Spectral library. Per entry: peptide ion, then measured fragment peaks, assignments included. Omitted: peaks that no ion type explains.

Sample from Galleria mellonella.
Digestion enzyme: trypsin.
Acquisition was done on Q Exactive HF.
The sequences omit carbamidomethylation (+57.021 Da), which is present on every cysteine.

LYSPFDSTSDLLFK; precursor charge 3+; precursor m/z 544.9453
mz:204.14 height:118 ann:y3^2
mz:249.16 height:912 ann:a2
mz:277.16 height:270 ann:b2
mz:286.10 height:122 ann:internal DST-H2O
mz:294.18 height:999 ann:y2
mz:304.12 height:121 ann:internal DST
mz:316.15 height:311 ann:internal SDL
mz:332.16 height:206 ann:internal SPF
mz:360.16 height:740 ann:internal PFD
mz:407.27 height:260 ann:y3
mz:429.24 height:283 ann:internal SDLL
mz:447.19 height:352 ann:internal SPFD
mz:520.35 height:295 ann:y4
mz:635.37 height:179 ann:y5
mz:722.41 height:674 ann:y6
mz:823.46 height:175 ann:y7
mz:824.46 height:182 ann:y7 iso1
mz:1172.59 height:170 ann:y10
Confidence in the match: confident, 99%

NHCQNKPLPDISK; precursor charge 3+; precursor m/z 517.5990
mz:201.12 height:51 ann:internal IS
mz:211.14 height:130 ann:internal PL
mz:213.09 height:337 ann:internal PD
mz:216.13 height:77 ann:y2-H2O
mz:224.12 height:50 ann:a2
mz:234.15 height:346 ann:y2
mz:235.08 height:321 ann:b2-NH3
mz:252.11 height:444 ann:b2
mz:289.10 height:72 ann:internal CQ
mz:298.10 height:54 ann:internal HC
mz:326.17 height:234 ann:internal LPD
mz:347.23 height:239 ann:y3
mz:383.16 height:50 ann:b6-NH3^2
mz:395.11 height:65 ann:b3-NH3
mz:403.14 height:49 ann:internal CQN
mz:412.14 height:162 ann:b3
mz:413.21 height:117 ann:internal PDIS
mz:423.22 height:107 ann:internal PLPD
mz:462.26 height:70 ann:y4
mz:523.17 height:65 ann:b4-NH3
mz:536.31 height:66 ann:internal PLPDI
mz:540.20 height:163 ann:b4
mz:541.30 height:71 ann:y5-H2O
mz:559.31 height:999 ann:y5
mz:602.78 height:64 ann:b10^2
mz:603.28 height:64 ann:b10^2 iso1
mz:637.22 height:111 ann:b5-NH3
mz:650.34 height:48 ann:y11^2
mz:650.84 height:55 ann:y11^2 iso1
mz:654.24 height:139 ann:b5
mz:672.39 height:142 ann:y6
mz:765.31 height:64 ann:b6-NH3
mz:769.45 height:573 ann:y7
mz:782.34 height:66 ann:b6
Confidence in the match: confident, 99%

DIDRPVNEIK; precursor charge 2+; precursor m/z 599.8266
mz:201.12 height:300 ann:a2
mz:216.10 height:13 ann:internal NE-CO
mz:226.08 height:24 ann:internal NE-H2O
mz:229.12 height:67 ann:b2
mz:242.19 height:33 ann:y2-H2O
mz:244.09 height:45 ann:internal NE
mz:260.20 height:248 ann:y2
mz:311.17 height:28 ann:internal PVN
mz:344.15 height:13 ann:b3
mz:371.23 height:25 ann:y3-H2O
mz:385.22 height:15 ann:internal IDR
mz:389.24 height:21 ann:y3
mz:405.71 height:41 ann:b7^2
mz:428.26 height:70 ann:y7^2
mz:461.72 height:16 ann:b8-NH3^2
mz:467.27 height:17 ann:internal RPVN
mz:470.23 height:100 ann:b8^2
mz:483.22 height:19 ann:b4-NH3
mz:500.25 height:128 ann:b4
mz:503.28 height:27 ann:y4
mz:542.31 height:74 ann:y9^2
mz:590.82 height:18 ann:parent-H2O^2
mz:668.38 height:58 ann:a6
mz:696.37 height:132 ann:b6
mz:699.40 height:57 ann:y6
mz:782.41 height:27 ann:a7
mz:810.41 height:298 ann:b7
mz:855.50 height:17 ann:y7
mz:911.46 height:410 ann:a8
mz:922.44 height:40 ann:b8-NH3
mz:939.45 height:999 ann:b8
mz:953.51 height:36 ann:y8-NH3
mz:970.53 height:54 ann:y8
mz:1024.54 height:101 ann:a9
mz:1052.54 height:168 ann:b9
Confidence in the match: confident, 99%

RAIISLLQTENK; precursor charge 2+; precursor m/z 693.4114
mz:231.10 height:130 ann:internal TE
mz:244.13 height:275 ann:y2-NH3
mz:261.16 height:780 ann:y2
mz:341.23 height:87 ann:b3
mz:372.19 height:178 ann:y3-H2O
mz:384.26 height:148 ann:b7^2
mz:390.20 height:134 ann:y3
mz:426.32 height:117 ann:a4
mz:454.32 height:197 ann:b4
mz:489.81 height:118 ann:b9-H2O^2
mz:491.25 height:359 ann:y4
mz:541.35 height:231 ann:b5
mz:602.28 height:161 ann:y5-NH3
mz:619.31 height:114 ann:y5
mz:626.44 height:276 ann:a6
mz:654.43 height:888 ann:b6
mz:684.40 height:194 ann:parent-H2O^2
mz:684.90 height:534 ann:parent-NH3^2
mz:732.39 height:84 ann:y6
mz:739.52 height:355 ann:a7
mz:767.52 height:999 ann:b7
mz:867.58 height:286 ann:a8
mz:895.58 height:782 ann:b8
mz:968.63 height:263 ann:a9
mz:978.62 height:128 ann:b9-H2O
mz:996.62 height:270 ann:b9
mz:1097.67 height:396 ann:a10
mz:1125.67 height:774 ann:b10
mz:1211.71 height:98 ann:y11-H2O
mz:1212.71 height:102 ann:y11-H2O iso1
mz:1239.71 height:271 ann:b11
Confidence in the match: confident, 99%